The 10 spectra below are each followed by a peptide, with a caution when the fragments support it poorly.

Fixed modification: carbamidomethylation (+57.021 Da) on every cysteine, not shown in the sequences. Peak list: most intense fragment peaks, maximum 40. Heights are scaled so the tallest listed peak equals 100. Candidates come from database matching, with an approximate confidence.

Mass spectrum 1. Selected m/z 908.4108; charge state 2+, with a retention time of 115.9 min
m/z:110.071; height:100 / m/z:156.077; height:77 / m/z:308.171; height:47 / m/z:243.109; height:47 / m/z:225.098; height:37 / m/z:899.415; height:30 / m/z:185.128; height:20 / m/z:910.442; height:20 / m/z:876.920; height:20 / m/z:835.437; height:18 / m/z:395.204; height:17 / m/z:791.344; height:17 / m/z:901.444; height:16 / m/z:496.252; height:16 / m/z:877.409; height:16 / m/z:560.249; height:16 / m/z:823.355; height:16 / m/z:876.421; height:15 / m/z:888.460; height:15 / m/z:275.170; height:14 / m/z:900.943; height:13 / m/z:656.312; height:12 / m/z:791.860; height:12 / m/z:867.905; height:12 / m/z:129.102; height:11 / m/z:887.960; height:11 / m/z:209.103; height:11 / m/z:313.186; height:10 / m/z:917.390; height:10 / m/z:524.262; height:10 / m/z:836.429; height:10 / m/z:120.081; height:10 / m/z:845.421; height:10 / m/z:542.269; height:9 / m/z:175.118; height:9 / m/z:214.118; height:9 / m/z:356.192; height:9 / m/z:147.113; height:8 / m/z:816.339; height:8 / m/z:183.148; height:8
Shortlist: {"VAHSFNCTPIEGM[Oxidation]LSH": "99%"}
Formula: C77H118N22O25S2 | Matched intensity: 62% | Residues whose order the peaks leave open: V1-A2, P9-E11, G12-M13
Peak annotations: 110.071 = imm H, 156.077 = y(1), 308.171 = b(3), 243.109 = y(2), 225.098 = y(2)-18, 899.415 = y(8), 395.204 = b(4), 496.252 = y(5)-64, 560.249 = y(5), 823.355 = y(14)^2, 656.312 = b(6), 209.103 = internal AH, 917.390 = b(8), 524.262 = b(5)-18, 120.081 = imm F, 542.269 = b(5), 356.192 = y(3), 816.339 = b(7)

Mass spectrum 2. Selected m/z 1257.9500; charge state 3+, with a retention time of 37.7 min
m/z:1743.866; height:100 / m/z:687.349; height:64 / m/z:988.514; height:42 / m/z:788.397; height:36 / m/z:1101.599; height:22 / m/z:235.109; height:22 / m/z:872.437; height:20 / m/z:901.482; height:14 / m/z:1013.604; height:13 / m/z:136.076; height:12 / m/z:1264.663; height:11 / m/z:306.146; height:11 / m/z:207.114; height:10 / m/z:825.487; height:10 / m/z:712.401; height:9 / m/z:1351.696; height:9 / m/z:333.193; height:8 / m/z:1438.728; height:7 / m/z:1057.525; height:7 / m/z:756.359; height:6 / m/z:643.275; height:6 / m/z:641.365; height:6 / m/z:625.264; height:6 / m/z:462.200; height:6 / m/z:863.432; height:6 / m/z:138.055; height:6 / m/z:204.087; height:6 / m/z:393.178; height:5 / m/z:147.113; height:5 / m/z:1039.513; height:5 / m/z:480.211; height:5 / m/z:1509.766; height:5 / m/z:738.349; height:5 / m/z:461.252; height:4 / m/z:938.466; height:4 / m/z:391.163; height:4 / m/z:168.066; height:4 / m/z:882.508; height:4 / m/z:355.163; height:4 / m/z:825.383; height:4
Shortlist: {"GSPVN[Deamidated]TGVETTTPSKQSNNKYAASSYLSLTPEQWK": "30%", "GSPVNTGVETTTPSKQSN[Deamidated]NKYAASSYLSLTPEQWK": "25%", "GSPVNTGVETTTPSKQ[Deamidated]SNNKYAASSYLSLTPEQWK": "20%", "GSPVNTGVETTTPSKQSNN[Deamidated]KYAASSYLSLTPEQWK": "15%", "something unlisted": "10%"}
Peak annotations for the leading candidate: 1743.866 = y(15), 687.349 = y(5), 988.514 = y(8), 788.397 = y(6), 1101.599 = y(9), 235.109 = internal YA, 872.437 = y(15)^2, 901.482 = y(7), 136.076 = imm Y, 1264.663 = y(10), 306.146 = internal YAA, 207.114 = internal YA-28, 1351.696 = y(11), 333.193 = y(2), 1438.728 = y(12), 863.432 = y(15)-18^2, 393.178 = internal YAAS, 147.113 = y(1), 1509.766 = y(13), 461.252 = y(3), 355.163 = internal PEQ

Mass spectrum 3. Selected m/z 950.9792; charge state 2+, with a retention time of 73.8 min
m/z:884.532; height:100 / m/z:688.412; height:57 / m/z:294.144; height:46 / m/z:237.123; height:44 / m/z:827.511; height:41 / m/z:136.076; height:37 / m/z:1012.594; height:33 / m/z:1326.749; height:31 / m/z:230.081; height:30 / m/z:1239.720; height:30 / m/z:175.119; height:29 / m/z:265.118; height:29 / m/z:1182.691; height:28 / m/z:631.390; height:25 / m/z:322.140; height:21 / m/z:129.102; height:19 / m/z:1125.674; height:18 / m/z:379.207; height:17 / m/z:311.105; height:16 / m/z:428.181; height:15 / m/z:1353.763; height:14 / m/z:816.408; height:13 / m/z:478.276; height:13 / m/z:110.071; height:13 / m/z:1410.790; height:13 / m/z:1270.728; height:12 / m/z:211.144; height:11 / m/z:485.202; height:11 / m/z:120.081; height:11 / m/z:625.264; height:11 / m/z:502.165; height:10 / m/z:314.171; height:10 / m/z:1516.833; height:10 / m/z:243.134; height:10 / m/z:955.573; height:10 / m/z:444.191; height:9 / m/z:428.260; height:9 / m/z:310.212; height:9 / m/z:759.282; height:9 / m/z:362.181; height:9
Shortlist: {"TYYM[Oxidation]SGGLQPVPIVFRG": "90%"}
Formula: C88H133N21O24S | Matched intensity: 58% | Residues whose order the peaks leave open: T1-Y2, P10-V11, P12-I13, F15-G17
Peak annotations: 884.532 = y(8), 688.412 = y(6), 237.123 = a(2), 136.076 = imm Y, 1012.594 = y(9), 1326.749 = y(13), 1239.720 = y(12), 265.118 = b(2), 1182.691 = y(11), 1125.674 = y(10), 379.207 = y(3), 311.105 = internal YM[Oxidation], 428.181 = b(3), 478.276 = y(4), 211.144 = internal PI, 120.081 = imm F, 310.212 = internal VPI, 362.181 = y(3)-17

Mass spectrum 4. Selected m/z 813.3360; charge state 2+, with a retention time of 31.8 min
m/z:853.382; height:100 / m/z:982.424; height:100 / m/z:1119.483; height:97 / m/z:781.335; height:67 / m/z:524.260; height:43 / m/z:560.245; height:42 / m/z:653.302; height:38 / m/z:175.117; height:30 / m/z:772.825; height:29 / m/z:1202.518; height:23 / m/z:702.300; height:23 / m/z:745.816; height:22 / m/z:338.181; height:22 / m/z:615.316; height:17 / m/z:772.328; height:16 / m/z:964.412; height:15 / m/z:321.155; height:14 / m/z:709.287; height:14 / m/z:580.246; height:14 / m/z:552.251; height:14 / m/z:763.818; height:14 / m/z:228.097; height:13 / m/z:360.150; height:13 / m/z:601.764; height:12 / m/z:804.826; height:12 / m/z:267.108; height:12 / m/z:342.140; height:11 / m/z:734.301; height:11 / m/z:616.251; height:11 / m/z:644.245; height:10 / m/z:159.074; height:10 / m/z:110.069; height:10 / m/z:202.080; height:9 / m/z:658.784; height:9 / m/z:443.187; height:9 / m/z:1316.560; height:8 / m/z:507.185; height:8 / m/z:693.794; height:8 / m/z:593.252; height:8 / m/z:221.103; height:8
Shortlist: {"ASSNM[Oxidation]HEAEEWYR": "99%"}
Formula: C68H96N20O25S | Matched intensity: 83% | Residues whose order the peaks leave open: A1-S2, S3-N4, A8-E9
Peak annotations: 853.382 = y(6), 982.424 = y(7), 1119.483 = y(8), 781.335 = prec-64^2, 524.260 = y(3), 560.245 = y(8)^2, 653.302 = y(4), 175.117 = y(1), 1202.518 = y(9)-64, 702.300 = y(11)-64^2, 338.181 = y(2), 964.412 = y(7)-18, 321.155 = y(2)-17, 709.287 = b(7)-64, 580.246 = b(6)-64, 228.097 = b(3)-18, 360.150 = b(4), 804.826 = prec-17^2, 267.108 = internal HE, 342.140 = b(4)-18, 734.301 = y(11)^2, 616.251 = a(6), 644.245 = b(6), 159.074 = b(2), 110.069 = imm H, 202.080 = internal SN, 443.187 = b(5)-64, 1316.560 = y(10)-64, 507.185 = b(5)

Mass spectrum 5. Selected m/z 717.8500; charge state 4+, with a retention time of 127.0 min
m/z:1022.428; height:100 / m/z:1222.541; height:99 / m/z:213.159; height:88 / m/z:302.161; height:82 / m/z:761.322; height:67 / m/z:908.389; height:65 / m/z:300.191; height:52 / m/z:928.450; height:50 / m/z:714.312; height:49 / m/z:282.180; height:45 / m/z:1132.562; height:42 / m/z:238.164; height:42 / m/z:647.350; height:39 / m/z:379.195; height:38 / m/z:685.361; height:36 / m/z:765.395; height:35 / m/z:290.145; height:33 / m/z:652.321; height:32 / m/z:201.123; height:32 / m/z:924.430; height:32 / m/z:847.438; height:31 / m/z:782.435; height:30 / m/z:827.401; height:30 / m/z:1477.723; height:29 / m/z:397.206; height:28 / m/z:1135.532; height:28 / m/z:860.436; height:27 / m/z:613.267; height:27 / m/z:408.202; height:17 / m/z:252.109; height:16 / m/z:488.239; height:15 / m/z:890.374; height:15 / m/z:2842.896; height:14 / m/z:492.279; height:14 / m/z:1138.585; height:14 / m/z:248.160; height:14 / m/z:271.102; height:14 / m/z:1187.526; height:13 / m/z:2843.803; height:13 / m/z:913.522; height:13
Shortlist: {"[Acetyl]-EAVYGQNDIHHKVLSLNFSECHTK": "90%"}
Formula: C125H190N36O40S | Matched intensity: 33% | Residues whose order the peaks leave open: E1-L14, S19-H22, T23-K24
Peak annotations: 1022.428 = y(8), 1222.541 = y(10), 761.322 = y(6), 908.389 = y(7), 300.191 = internal VLS, 282.180 = internal VLS-18, 1135.532 = y(9), 890.374 = y(7)-18, 248.160 = y(2)

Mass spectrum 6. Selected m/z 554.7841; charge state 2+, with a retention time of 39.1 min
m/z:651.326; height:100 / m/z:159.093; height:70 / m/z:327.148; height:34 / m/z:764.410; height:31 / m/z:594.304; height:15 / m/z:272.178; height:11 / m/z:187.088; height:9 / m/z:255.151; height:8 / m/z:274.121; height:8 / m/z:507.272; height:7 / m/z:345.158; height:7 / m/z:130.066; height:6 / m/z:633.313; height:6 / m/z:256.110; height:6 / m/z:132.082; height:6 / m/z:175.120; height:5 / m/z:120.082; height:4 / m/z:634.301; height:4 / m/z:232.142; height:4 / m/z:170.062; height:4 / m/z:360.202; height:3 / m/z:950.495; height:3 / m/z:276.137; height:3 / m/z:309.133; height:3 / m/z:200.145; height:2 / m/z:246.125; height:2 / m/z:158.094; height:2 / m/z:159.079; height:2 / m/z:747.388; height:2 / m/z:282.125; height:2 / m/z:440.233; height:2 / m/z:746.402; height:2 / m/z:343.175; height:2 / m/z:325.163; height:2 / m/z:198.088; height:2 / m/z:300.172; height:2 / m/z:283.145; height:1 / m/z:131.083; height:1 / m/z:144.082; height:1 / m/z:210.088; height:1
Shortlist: {"ASWLGSFQGR": "99%"}
Formula: C50H73N15O14 | Matched intensity: 88% | Residues whose order the peaks leave open: A1-S2
Peak annotations: 651.326 = y(6), 159.093 = imm W, 327.148 = b(3)-18, 764.410 = y(7), 594.304 = y(5), 272.178 = internal WL-28, 274.121 = internal SW, 507.272 = y(4), 345.158 = b(3), 633.313 = y(6)-18, 256.110 = internal SW-18, 175.120 = y(1), 120.082 = imm F, 634.301 = y(6)-17, 232.142 = y(2), 360.202 = y(3), 950.495 = y(8), 276.137 = internal FQ, 246.125 = internal SW-28, 158.094 = y(1)-17, 159.079 = b(2), 747.388 = y(7)-17, 440.233 = b(4)-18, 746.402 = y(7)-18, 343.175 = y(3)-17, 300.172 = internal WL, 131.083 = a(2)

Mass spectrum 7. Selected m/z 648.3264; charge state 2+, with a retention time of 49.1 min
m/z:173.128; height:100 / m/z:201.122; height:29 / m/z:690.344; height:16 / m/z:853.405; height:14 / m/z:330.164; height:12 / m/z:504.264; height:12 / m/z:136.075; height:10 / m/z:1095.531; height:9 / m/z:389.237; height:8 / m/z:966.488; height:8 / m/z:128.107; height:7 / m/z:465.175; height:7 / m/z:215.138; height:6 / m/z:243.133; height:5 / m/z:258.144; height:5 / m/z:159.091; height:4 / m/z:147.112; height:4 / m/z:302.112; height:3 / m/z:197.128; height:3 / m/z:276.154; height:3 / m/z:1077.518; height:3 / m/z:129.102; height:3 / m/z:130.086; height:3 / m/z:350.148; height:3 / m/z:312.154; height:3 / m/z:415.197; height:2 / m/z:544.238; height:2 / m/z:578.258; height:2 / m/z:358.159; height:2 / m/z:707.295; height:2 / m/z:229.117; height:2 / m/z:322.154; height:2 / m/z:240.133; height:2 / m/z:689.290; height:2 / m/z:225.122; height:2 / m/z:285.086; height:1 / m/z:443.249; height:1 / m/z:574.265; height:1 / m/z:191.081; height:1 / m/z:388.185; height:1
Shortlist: {"SIELYWDLEK": "99%"}
Formula: C61H90N12O19 | Matched intensity: 93% | Residues whose order the peaks leave open: S1-I2
Peak annotations: 173.128 = a(2), 201.122 = b(2), 690.344 = y(5), 853.405 = y(6), 330.164 = b(3), 504.264 = y(4), 136.075 = imm Y, 1095.531 = y(8), 389.237 = y(3), 966.488 = y(7), 465.175 = internal YWD, 215.138 = internal IE-28, 243.133 = internal IE, 258.144 = y(2)-18, 159.091 = imm W, 147.112 = y(1), 302.112 = internal WD, 276.154 = y(2), 1077.518 = y(8)-18, 129.102 = y(1)-18, 130.086 = y(1)-17, 350.148 = internal YW, 312.154 = b(3)-18, 415.197 = internal WDL, 544.238 = internal WDLE, 578.258 = internal LYWD, 358.159 = internal DLE, 229.117 = internal DL, 322.154 = internal YW-28, 225.122 = internal IE-18, 443.249 = b(4)

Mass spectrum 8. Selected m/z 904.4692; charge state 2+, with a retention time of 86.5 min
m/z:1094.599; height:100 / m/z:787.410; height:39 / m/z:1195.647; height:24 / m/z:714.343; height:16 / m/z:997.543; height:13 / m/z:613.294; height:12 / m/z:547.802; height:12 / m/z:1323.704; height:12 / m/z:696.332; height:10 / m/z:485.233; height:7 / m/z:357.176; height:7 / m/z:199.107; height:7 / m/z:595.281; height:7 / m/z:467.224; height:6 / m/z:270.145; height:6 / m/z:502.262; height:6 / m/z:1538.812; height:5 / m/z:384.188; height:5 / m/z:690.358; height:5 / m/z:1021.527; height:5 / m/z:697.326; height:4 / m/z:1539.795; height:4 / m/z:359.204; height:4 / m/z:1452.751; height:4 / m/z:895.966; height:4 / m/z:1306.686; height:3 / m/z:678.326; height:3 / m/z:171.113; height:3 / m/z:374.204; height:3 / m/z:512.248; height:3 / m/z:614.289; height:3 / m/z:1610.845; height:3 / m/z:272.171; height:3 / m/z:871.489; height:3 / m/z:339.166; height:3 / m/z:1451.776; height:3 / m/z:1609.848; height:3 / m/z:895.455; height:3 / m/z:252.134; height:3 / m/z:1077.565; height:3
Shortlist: {"TPASQQTPPLPPYASPR": "99%"}
Formula: C81H126N22O25 | Matched intensity: 92% | Residues whose order the peaks leave open: T1-P2, P9-L10, P12-A14, P16-R17
Peak annotations: 1094.599 = y(10), 787.410 = y(7), 1195.647 = y(11), 714.343 = b(7), 997.543 = y(9), 613.294 = b(6), 547.802 = y(10)^2, 1323.704 = y(12), 696.332 = b(7)-18, 485.233 = b(5), 357.176 = b(4), 199.107 = b(2), 595.281 = b(6)-18, 467.224 = b(5)-18, 270.145 = b(3), 1538.812 = y(14), 384.188 = internal PASQ, 690.358 = y(6), 1021.527 = b(10), 359.204 = y(3), 895.966 = prec-17^2, 1306.686 = y(12)-17, 171.113 = a(2), 512.248 = internal PASQQ, 1610.845 = y(15) M+1, 272.171 = y(2), 339.166 = b(4)-18, 1451.776 = y(13), 1609.848 = y(15), 895.455 = prec-18^2, 252.134 = b(3)-18, 1077.565 = y(10)-17

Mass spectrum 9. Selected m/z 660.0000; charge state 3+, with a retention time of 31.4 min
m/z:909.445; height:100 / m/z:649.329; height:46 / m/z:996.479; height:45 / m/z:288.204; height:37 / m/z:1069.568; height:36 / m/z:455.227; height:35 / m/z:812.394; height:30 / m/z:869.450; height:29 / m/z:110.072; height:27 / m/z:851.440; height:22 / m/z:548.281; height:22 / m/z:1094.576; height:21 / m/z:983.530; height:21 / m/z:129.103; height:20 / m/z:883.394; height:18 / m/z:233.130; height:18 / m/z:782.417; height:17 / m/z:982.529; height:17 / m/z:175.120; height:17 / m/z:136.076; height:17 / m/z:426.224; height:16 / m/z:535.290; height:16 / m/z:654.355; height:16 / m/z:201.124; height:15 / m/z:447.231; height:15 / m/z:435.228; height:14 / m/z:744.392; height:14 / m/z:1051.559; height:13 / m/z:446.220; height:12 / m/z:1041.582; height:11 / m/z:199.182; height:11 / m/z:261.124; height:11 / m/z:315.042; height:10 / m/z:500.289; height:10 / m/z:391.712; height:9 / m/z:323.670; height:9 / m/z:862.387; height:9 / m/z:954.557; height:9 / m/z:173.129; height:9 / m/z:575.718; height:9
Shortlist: {"LSRPEAQSLSPYTTSANR": "90%"}
Formula: C83H136N26O30 | Matched intensity: 74% | Residues whose order the peaks leave open: L1-S2, R3-A6, S15-N17
Peak annotations: 909.445 = y(8), 649.329 = y(6), 996.479 = y(9), 1069.568 = b(10), 455.227 = y(8)^2, 812.394 = y(7), 869.450 = b(8), 851.440 = b(8)-18, 548.281 = y(5), 983.530 = b(9) M+1, 233.130 = internal PY-28, 782.417 = b(7), 982.529 = b(9), 175.120 = y(1), 136.076 = imm Y, 426.224 = b(8)-18^2, 535.290 = b(10)^2, 654.355 = b(6), 201.124 = b(2), 447.231 = y(4), 435.228 = b(8)^2, 1051.559 = b(10)-18, 446.220 = y(8)-18^2, 261.124 = internal PY, 391.712 = b(7)^2, 173.129 = a(2)

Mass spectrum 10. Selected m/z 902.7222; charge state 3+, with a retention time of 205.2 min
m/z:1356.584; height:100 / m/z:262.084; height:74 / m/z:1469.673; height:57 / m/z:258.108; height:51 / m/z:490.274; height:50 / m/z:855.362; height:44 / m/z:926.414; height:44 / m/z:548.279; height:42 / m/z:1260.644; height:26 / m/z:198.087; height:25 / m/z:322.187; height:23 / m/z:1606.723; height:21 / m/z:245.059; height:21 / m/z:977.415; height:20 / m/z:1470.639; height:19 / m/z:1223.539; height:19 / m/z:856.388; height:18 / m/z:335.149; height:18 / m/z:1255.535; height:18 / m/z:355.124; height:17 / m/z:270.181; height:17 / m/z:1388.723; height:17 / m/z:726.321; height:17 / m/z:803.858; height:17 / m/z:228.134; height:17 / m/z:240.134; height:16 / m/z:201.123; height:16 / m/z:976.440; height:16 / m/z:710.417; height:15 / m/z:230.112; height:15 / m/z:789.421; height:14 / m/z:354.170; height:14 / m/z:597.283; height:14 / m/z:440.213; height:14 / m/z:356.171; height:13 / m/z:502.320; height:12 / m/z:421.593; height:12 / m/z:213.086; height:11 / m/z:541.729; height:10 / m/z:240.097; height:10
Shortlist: {"NM[Oxidation]GSDFDVFAHITNNTAEEYVCR": "90%"}
Formula: C114H168N32O41S2 | Matched intensity: 51% | Residues whose order the peaks leave open: N1-M2, G3-A10, N14-T16, Y20-V21, C22-R23
Peak annotations: 1356.584 = y(11), 262.084 = b(2), 1469.673 = y(12), 855.362 = y(6), 926.414 = y(7), 198.087 = b(2)-64, 322.187 = internal AHI, 1606.723 = y(13), 245.059 = b(2)-17, 335.149 = y(2), 1255.535 = y(10), 726.321 = y(5), 803.858 = y(13)^2, 597.283 = y(4), 356.171 = internal FAH

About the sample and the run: Sample species: Homo sapiens. MS/MS fragmentation: HCD.